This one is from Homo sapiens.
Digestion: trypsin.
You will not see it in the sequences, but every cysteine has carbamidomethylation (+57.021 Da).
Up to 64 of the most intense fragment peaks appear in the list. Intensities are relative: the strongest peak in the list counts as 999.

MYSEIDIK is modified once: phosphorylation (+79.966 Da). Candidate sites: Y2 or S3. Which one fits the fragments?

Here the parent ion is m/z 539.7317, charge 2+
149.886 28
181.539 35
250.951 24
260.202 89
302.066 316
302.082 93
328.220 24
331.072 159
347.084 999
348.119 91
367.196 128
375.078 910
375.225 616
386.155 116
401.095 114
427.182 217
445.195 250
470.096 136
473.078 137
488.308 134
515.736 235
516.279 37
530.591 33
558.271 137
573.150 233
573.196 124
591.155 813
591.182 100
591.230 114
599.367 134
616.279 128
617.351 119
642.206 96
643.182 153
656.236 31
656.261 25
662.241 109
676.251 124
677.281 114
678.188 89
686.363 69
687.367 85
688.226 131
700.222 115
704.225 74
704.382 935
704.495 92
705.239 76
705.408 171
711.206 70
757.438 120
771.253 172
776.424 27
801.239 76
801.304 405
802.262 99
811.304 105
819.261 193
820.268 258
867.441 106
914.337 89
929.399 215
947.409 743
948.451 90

The modification is located at Y2, i.e. MY[Phospho]SEIDIK. The evidence from b2 at 375.078 and y6 at 704.382 fits Y2 and not S3.

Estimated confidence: 99%
Identified fragments: 260.202 (y2), 331.072 (internal Y[Phospho]S), 347.084 (a2), 375.078 (b2), 375.225 (y3), 445.195 (internal SEID), 488.308 (y4), 573.150 (b4-H2O), 573.196 (internal Y[Phospho]SEI), 591.155 (b4), 617.351 (y5), 686.363 (y6-H2O), 687.367 (y6-NH3), 704.225 (b5), 704.382 (y6), 801.239 (b6-H2O), 819.261 (b6), 914.337 (b7-H2O), 929.399 (y7-H2O), 947.409 (y7)